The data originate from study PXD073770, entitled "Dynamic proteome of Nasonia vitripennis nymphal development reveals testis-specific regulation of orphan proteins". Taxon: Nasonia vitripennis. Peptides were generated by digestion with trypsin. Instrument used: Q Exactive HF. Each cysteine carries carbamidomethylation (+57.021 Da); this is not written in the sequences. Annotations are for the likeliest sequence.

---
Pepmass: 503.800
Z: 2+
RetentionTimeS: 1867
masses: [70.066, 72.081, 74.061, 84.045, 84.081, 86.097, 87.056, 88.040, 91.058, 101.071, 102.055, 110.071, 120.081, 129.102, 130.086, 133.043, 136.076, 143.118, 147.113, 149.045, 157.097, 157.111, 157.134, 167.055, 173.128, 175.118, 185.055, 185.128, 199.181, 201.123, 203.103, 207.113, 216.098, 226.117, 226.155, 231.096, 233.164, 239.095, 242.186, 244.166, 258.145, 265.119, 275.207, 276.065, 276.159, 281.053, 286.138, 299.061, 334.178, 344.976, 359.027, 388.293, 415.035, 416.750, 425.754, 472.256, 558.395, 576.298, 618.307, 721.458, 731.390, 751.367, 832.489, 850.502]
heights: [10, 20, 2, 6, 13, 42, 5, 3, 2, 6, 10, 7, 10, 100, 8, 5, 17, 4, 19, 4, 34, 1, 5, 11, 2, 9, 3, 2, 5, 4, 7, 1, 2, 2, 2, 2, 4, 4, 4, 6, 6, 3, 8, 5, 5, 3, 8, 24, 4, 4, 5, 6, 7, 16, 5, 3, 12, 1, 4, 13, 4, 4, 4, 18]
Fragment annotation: 147.113 = y1, 275.207 = y2, 388.293 = y3, 558.395 = y5, 721.458 = y6, 850.502 = y7, 425.754 = y7^2+, 157.097 = b2, 286.138 = b3, 130.086 = y1-NH3, 832.489 = y7-H2O, 416.750 = y7-H2O^2+, 129.102 = a2, 258.145 = a3, 242.186 = int LK, 334.178 = int YGI, 72.081 = immonium V, 84.045 = immonium E-H2O, 84.081 = immonium K-NH3, 86.097 = immonium L/I, 102.055 = immonium E, 136.076 = immonium Y
Likeliest peptide: GVEYGILKK
Certainty: 0.99
Elemental formula: C47H79N11O13
Calculated mass: 1005.5859 Da
Matched intensity: 65%
Bonds covered: 6 of 8
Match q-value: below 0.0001
Organism: Nasonia vitripennis
Measured neutral mass: 1005.585 Da
Order not shown by the fragments: G1-V2, G5-I6